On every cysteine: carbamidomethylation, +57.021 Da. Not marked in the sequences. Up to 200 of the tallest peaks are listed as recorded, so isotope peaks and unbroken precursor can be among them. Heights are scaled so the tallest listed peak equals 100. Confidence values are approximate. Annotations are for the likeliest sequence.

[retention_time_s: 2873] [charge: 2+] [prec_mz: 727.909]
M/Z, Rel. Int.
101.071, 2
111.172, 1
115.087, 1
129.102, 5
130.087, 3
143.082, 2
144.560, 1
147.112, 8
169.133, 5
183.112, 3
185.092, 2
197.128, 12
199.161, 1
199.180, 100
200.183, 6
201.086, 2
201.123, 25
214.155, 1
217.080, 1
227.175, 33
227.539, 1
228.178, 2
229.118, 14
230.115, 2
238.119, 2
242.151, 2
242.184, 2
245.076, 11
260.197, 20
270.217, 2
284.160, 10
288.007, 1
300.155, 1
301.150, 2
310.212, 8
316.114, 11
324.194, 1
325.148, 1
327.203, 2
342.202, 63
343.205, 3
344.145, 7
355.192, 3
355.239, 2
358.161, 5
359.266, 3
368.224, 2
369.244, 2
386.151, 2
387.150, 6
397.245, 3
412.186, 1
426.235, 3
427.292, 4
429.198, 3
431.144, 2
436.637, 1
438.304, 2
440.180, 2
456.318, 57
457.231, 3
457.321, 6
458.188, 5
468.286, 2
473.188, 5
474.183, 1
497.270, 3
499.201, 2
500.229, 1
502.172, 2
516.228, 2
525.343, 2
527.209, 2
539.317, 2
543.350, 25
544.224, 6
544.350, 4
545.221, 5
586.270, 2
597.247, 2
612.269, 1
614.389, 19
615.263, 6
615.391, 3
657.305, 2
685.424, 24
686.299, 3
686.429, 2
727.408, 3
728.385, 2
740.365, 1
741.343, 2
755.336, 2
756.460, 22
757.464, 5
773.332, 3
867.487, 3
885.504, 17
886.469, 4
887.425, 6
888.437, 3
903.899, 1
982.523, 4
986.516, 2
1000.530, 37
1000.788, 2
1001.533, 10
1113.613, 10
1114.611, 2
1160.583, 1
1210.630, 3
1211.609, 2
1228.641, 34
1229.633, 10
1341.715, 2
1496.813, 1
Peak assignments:
- y1 +K, 147.112
- y2 +L, 260.197
- y3 +V, 359.266
- y4 +P, 456.318
- y5 +S, 543.350
- y6 +A, 614.389
- y7 +A, 685.424
- y8 +A, 756.460
- y9 +E, 885.504
- y10 +D, 1000.530
- y11 +I, 1113.613
- y12 +D, 1228.641
- y13 +I, 1341.715
- b2 +LI, 227.175
- b3 +D, 342.202
- y1-H2O, 129.102
- y1-NH3, 130.087
- y2-H2O, 242.184
- y4-H2O, 438.304
- y5-H2O, 525.343
- y9-H2O, 867.487
- y10-H2O, 982.523
- y12-H2O, 1210.630
- y12-NH3, 1211.609
- b3-H2O, 324.194
- a2, 199.180
- int AA-CO, 115.087
- int AA, 143.082
- int PV-CO, 169.133
- int SP, 185.092
- int PV, 197.128
- int EA, 201.086
- int ID-CO, 201.123
- int DE-CO, 217.080
- int ID, 229.118
- int AAS, 230.115
- int DE, 245.076
- int SPV, 284.160
- int AAAS, 301.150
- int PVL, 310.212
- int DEA, 316.114
- int DID, 344.145
- int IDE, 358.161
- int DEAA, 387.150
- int SPVL, 397.245
- int IDEA, 429.198
- int IDID, 457.231
- int DIDE, 473.188
- a2 isotope, 200.183
- b2 isotope, 228.178
- b3 isotope, 343.205
- y4 isotope, 457.321
- y5 isotope, 544.350
- y6 isotope, 615.391
- y7 isotope, 686.429
- y8 isotope, 757.464
- y10 isotope, 1001.533
- y11 isotope, 1114.611
Candidates:
#1 LIDIDEAAASPVLK	secure, 99%
Modified residues: none; Calculated mass: 1453.8028 Da; Share of listed intensity explained: 83%; Bonds covered: 13 of 13; Residues whose order the peaks leave open: none

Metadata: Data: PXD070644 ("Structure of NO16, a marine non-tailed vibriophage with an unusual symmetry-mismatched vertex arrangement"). Organisms in this study: Vibrio anguillarum and Elsinorevirus NO16. Conditions of this sample: strain: NO16; material: purified virions; extract: S-Trap trypsin digestion; genome: MH730557. Proteolytic enzyme: trypsin. MS/MS on Orbitrap Exploris 240, fragmentation by HCD.